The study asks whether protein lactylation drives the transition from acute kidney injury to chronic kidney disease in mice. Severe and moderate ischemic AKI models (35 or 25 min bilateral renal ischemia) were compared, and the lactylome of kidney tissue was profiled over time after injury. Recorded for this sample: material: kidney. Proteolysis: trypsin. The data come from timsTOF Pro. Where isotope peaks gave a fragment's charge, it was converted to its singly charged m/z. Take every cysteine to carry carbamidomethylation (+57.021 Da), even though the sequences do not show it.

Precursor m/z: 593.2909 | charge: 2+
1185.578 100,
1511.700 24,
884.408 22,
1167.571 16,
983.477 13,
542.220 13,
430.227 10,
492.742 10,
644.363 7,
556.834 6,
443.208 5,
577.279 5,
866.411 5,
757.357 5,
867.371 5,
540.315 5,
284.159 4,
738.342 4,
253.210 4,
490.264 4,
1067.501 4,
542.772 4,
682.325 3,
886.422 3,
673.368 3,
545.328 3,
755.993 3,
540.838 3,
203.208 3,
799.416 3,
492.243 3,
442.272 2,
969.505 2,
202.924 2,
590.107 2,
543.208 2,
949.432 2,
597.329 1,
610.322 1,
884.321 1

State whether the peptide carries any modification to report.
Yes, the peptide bears hydroxyisobutyrylation on K5.

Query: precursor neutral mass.
The expression (m/z − 1.00728) × 2 evaluates to 1184.567 Da.

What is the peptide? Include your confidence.
TTVQK[hydroxyisobutyryl]SDHPS, probability 0.90

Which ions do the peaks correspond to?
542.220  y5
884.408  y7
542.772  y9++
430.227  b4
644.363  b5
983.477  b8
492.243  b8++
738.342  y6-H2O
1067.501  y9-NH3
284.159  b3-H2O
1185.578  parent